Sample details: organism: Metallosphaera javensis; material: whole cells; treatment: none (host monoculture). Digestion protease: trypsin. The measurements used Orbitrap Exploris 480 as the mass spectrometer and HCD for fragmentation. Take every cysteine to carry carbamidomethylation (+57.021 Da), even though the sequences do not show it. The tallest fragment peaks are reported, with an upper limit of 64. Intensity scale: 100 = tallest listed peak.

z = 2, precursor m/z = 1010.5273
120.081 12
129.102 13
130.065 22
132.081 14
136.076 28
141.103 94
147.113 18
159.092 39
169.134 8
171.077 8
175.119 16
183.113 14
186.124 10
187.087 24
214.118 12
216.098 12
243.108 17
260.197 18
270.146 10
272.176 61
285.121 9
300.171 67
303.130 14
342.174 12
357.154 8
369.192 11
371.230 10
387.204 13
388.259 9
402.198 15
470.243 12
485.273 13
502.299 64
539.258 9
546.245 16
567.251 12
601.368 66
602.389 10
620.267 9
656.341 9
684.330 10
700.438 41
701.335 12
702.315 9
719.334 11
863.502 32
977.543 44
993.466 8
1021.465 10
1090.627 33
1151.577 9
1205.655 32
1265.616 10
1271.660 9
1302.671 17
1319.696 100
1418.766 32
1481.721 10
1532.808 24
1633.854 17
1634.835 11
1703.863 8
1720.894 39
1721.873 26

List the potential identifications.
LWSTNVNN(deam)LNYVVNQIK - 0.98

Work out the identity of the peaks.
{"y1 +K": 147.113, "y2 +I": 260.197, "y3 +Q": 388.259, "y4 +N": 502.299, "y5 +V": 601.368, "y6 +V": 700.438, "y7 +Y": 863.502, "y8 +N": 977.543, "y9 +L": 1090.627, "y10 +N(deam)": 1205.655, "y11 +N": 1319.696, "y12 +V": 1418.766, "y13 +N": 1532.808, "y14 +T": 1633.854, "y15 +S": 1720.894, "b2 +LW": 300.171, "b3 +S": 387.204, "y1-H2O": 129.102, "y3-NH3": 371.230, "y4-NH3": 485.273, "y11-NH3": 1302.671, "y15-NH3": 1703.863, "b3-H2O": 369.192, "b4-H2O": 470.243, "b6-NH3": 684.330, "a2": 272.176, "internal NV-CO": 186.124, "internal NV": 214.118, "internal TN": 216.098, "internal NQ": 243.108, "internal STN-H2O": 285.121, "internal STN": 303.130, "internal STNV": 402.198, "Y immonium": 136.076, "W immonium": 159.092}

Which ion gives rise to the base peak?
The ion y11 accounts for m/z 1319.696: the last 11 residues (NNLNYVVNQIK), charge 1+.